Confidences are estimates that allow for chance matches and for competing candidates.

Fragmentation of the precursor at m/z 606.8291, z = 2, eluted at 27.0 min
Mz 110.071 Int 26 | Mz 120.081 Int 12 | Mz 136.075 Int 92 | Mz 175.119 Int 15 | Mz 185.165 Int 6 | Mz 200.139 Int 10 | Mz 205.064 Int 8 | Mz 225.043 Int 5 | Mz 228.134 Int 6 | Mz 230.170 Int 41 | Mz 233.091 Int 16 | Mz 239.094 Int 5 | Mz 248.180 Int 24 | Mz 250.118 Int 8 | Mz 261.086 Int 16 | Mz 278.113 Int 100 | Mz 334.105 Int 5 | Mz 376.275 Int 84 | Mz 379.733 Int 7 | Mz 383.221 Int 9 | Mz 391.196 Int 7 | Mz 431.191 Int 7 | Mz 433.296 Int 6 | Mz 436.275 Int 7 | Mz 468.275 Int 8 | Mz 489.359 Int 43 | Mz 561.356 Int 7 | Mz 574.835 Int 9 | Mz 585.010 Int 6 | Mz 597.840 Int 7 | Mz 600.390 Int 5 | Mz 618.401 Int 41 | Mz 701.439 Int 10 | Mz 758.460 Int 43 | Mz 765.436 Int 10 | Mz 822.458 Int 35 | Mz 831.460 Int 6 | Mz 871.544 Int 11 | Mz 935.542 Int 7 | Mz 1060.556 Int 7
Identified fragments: Imm-Y at 136.08; internal NL-CO at 200.14; internal GM(+15.99) at 205.06; internal NL at 228.13; tag ion at 230.17; a2 at 250.12; b2-NH3 at 261.09; b2 at 278.11; internal GM(+15.99)E at 334.11; y1 at 376.28; y4++ at 383.22; b3 at 391.20; b4-NH3 at 431.19; y6-CH4SO++ at 436.28; y6++ at 468.28; y2 at 489.36; y3-H2O at 600.39; y3 at 618.40; y4-CH4SO at 701.44; y5-CH4SO at 758.46; y4 at 765.44; y5 at 822.46; y6-CH4SO at 871.54; y6 at 935.54
Top hit: YNLGM(+15.99)ELK(+229.16) (secure)
PTMs: oxidation on M5 and a TMT 6/10/11-plex tag on K8; Chemical formula: C51[13C]4H90N11[15N]O16S; Theoretical neutral mass: 1211.6423 Da; Precursor mass error: +1.1 ppm; Intensity explained: 79%; Bond coverage: 6 of 7; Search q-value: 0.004; Protein: (Fe-S)-binding protein (DQK91_09065, A0A6P1ZGE9); Neutral mass: 1211.644 Da

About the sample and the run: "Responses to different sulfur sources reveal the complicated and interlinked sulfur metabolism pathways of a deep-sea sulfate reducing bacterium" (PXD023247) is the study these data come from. Sample: Oceanidesulfovibrio marinus. Experimental condition: run type: fraction series; strain: CS1; material: cells. Proteolytic enzyme: trypsin. Mass spectrometer Q Exactive Plus, fragmentation HCD.